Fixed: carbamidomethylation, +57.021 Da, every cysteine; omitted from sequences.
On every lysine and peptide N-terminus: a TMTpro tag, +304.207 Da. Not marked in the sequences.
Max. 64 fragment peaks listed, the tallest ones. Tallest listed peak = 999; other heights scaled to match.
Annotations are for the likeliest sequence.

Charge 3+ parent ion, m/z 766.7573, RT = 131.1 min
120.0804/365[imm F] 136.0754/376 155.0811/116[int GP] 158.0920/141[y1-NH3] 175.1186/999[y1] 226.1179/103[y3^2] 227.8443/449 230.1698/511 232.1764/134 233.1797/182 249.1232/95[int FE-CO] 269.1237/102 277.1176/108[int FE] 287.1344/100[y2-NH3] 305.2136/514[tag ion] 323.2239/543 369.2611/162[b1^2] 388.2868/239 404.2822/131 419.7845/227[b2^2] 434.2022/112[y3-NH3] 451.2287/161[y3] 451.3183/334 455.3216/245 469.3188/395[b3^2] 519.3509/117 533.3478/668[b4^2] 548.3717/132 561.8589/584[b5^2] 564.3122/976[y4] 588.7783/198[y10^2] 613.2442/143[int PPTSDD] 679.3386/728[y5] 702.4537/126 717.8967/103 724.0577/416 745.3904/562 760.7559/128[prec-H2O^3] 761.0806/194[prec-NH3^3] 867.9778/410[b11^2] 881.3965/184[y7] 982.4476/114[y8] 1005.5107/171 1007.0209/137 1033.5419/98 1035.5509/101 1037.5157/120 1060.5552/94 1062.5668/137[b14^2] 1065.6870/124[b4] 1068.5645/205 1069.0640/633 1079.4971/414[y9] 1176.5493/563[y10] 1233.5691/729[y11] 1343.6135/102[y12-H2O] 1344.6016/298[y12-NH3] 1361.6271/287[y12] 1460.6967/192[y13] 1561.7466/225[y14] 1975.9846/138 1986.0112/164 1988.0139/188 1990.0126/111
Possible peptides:
#1 KTVQGPPTSDDIFER | secure
Elemental formula: C89[13C]14H166N22[15N]4O32
Theoretical neutral mass: 2297.2513 Da
Intensity explained: 62%
Bonds covered: 12 of 14
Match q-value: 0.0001
From protein: Ornithine aminotransferase, mitochondrial (OAT, P04181)
Residues: 32-46
Stretches of unproven order: S9-D10, F13-E14

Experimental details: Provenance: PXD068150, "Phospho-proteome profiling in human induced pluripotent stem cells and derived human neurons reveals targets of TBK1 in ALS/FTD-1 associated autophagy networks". The sample under study is from Homo sapiens. Protease: trypsin. Fragmentation type: HCD.